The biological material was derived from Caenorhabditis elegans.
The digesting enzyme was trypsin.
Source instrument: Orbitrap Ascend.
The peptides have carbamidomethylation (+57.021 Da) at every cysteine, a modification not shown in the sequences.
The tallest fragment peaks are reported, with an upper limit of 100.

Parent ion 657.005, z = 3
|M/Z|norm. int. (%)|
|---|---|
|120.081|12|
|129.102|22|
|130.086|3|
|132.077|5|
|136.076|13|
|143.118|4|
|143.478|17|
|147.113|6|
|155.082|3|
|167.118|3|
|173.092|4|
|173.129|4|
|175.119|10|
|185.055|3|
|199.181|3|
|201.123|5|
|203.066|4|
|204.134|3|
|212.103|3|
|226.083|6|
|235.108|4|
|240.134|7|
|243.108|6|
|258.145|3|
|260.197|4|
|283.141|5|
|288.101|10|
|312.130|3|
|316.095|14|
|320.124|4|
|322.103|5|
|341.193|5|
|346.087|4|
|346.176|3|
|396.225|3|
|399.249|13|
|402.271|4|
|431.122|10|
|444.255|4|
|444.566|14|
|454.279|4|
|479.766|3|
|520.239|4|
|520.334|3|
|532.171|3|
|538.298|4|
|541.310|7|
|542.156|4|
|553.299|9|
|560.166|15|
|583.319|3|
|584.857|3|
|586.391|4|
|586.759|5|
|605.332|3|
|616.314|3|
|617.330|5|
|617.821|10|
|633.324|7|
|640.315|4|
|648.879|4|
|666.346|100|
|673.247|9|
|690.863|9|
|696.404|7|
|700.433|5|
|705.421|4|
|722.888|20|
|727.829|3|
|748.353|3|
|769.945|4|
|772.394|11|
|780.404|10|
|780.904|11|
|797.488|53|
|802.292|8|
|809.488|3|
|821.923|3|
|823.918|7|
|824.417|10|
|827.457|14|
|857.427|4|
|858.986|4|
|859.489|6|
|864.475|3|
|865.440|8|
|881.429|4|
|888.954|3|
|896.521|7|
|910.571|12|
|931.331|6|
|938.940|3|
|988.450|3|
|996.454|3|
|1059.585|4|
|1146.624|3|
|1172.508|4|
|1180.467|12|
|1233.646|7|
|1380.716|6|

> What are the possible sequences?
1) [+26.0157]-ECDELEEKLPNAIAALK (confidence 90%)

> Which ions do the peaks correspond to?
* 147.113 = y1
* 260.197 = y2
* 402.271 = y4
* 586.391 = y6
* 700.433 = y7
* 797.488 = y8
* 399.249 = y8^2+
* 910.571 = y9
* 648.879 = y12^2+
* 705.421 = y13^2+
* 769.945 = y14^2+
* 827.457 = y15^2+
* 316.095 = b2
* 431.122 = b3
* 560.166 = b4
* 673.247 = b5
* 802.292 = b6
* 931.331 = b7
* 1172.508 = b9
* 586.759 = b9^2+
* 727.829 = b12^2+
* 129.102 = y1-H2O
* 130.086 = y1-NH3
* 542.156 = b4-H2O
* 288.101 = a2
* 532.171 = a4
* 283.141 = internal PNA
* 396.225 = internal LPNA
* 538.298 = internal PNAIAA